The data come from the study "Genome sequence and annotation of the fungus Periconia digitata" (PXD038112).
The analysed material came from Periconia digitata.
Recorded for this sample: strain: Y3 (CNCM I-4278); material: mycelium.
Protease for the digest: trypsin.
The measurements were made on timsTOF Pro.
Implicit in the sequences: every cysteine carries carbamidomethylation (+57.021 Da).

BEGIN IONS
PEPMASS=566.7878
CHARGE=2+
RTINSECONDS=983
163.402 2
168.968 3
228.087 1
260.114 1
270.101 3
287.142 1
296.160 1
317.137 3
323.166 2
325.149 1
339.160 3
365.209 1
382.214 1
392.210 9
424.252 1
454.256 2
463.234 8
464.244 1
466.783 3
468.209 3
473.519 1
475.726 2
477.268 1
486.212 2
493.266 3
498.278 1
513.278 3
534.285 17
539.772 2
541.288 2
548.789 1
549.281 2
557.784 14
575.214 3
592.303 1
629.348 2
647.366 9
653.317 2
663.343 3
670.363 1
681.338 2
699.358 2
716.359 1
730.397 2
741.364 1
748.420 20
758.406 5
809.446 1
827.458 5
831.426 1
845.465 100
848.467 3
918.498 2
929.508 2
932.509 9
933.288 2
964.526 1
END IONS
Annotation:
270.101  b3-H2O
392.210  y4
468.209  b5-H2O
486.212  b5
493.266  y11-H2O^2
534.285  y6
557.784  prec-H2O^2
629.348  y7-H2O
647.366  y7
730.397  y8-H2O
741.364  b8
748.420  y8
827.458  y9-H2O
845.465  y9
932.509  y10
ID: (+42.01)-SASPTIAASSAK (99%)
Elemental formula: C47H81N13O19
Theoretical neutral mass: 1131.5772 Da
Precursor mass error: -14.2 ppm
Matched intensity: 69%
Backbone bonds with an ion: 6 of 11
From protein: K Homology domain-containing protein (PDIGIT_LOCUS12129, A0A9W4XY36)
Location: 2-13
Protein's organism: Periconia digitata
Precursor neutral mass: 1131.561 Da